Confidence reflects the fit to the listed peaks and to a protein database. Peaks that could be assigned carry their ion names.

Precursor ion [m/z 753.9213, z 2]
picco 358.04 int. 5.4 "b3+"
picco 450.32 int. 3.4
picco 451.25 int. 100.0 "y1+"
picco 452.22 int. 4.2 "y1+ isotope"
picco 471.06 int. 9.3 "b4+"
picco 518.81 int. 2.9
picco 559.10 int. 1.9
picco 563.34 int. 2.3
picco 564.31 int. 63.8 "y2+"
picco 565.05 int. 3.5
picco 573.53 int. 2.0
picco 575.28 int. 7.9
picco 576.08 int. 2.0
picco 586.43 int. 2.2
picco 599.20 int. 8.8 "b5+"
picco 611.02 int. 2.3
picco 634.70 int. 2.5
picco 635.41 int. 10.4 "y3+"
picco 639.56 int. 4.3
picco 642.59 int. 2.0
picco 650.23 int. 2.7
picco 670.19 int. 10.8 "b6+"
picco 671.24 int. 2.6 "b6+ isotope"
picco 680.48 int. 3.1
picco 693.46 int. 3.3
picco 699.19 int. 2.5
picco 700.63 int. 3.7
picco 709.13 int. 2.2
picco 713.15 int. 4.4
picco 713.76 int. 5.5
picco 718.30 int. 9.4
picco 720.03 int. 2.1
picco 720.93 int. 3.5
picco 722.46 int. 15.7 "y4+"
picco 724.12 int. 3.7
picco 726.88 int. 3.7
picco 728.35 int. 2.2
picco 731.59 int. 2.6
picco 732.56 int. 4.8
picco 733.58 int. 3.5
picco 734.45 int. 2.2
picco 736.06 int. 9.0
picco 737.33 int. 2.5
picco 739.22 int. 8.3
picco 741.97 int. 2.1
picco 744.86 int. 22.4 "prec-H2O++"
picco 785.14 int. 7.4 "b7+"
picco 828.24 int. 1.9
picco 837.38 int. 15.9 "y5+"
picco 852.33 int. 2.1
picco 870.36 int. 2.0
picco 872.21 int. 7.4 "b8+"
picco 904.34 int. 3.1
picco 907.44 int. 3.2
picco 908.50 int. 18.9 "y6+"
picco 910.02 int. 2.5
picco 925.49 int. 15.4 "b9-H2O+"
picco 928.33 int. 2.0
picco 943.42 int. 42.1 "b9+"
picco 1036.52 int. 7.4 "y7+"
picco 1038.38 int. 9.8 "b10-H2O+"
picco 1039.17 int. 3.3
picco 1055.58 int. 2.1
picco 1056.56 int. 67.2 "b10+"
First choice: DLELQADSAIK(+304.21) 0.99
Formula: C59[13C]7H112N14[15N]2O23; Calculated monoisotopic mass: 1505.8262 Da; Precursor error: +1.2 ppm; Matched intensity: 75%; Bonds covered: 8 of 10; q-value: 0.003; Species: Homo sapiens; Observed mass: 1505.828 Da

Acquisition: Source species: Homo sapiens. The study asks how extracellular matrix remodelling in heart failure changes the RNA-binding protein hnRNPC, its localisation to the sarcomeric Z-disk, and alternative splicing. The proteomics part uses hnRNPC immunoprecipitation and TMT-labelled quantitative proteomics. The proteins had been digested by trypsin. Peptides were fragmented with CID and the spectra were recorded on Orbitrap Fusion Lumos. Fragment masses are of low resolution, good to about 0.5 m/z.